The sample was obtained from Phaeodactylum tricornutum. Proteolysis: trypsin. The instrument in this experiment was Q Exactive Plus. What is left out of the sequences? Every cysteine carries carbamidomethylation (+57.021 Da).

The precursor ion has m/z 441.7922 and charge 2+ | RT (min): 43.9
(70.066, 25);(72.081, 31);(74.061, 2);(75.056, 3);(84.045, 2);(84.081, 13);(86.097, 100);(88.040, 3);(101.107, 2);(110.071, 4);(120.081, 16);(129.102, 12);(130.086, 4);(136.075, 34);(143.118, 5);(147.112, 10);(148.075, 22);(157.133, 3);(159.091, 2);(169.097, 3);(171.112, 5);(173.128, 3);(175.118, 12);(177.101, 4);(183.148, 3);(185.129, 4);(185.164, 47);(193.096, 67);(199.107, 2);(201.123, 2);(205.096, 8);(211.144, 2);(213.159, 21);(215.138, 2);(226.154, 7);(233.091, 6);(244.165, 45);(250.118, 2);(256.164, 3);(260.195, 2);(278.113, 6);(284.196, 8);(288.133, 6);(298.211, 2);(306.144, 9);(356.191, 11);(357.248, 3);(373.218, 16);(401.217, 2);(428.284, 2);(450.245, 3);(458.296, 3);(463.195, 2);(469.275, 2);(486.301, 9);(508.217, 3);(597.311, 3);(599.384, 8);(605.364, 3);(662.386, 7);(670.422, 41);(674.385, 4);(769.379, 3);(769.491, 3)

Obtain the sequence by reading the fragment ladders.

Converting the precursor at m/z 441.7922 (2+) to neutral mass gives 881.570 Da.

y series read C-terminus first; origin at water plus a proton (19.018):
y1 175.118: +156.100 = R
y3 373.218: +198.100 = a gap that fits P + T (order open)
y4 486.301: +113.083 = L/I
y5 599.384: +113.083 = L/I
y6 670.422: +71.038 = A
y7 769.491: +99.069 = V
Gap from the last y ion to MH+: 113.09 = L/I

b fragments, read from the N-terminus, starting with one proton (1.007):
b2 213.159: +212.152 = a gap that fits L/I + V (order open)
b3 284.196: +71.037 = A

Combined: LVALL[198.100]R. These steps give only the mass of each gap. L = Leu or Ile.

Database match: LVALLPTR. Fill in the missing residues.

198.100: PT, 198.100 by calculation
Its calculated mass is 881.570 Da, and the precursor gives 881.570.

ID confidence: near certain
Matched peaks:
86.097: imm. L/I
185.164: a2
670.422: y6
72.081: imm. V
70.066: imm. P
213.159: b2
373.218: y3
175.118: y1
356.191: y3-17
486.301: y4
284.196: b3
599.384: y5
171.112: internal VA
143.118: internal VA-28
185.129: internal AL
157.133: internal AL-28
183.148: internal LP-28
769.491: y7
74.061: imm. T
211.144: internal LP
469.275: y4-17
199.107: internal PT
298.211: internal ALL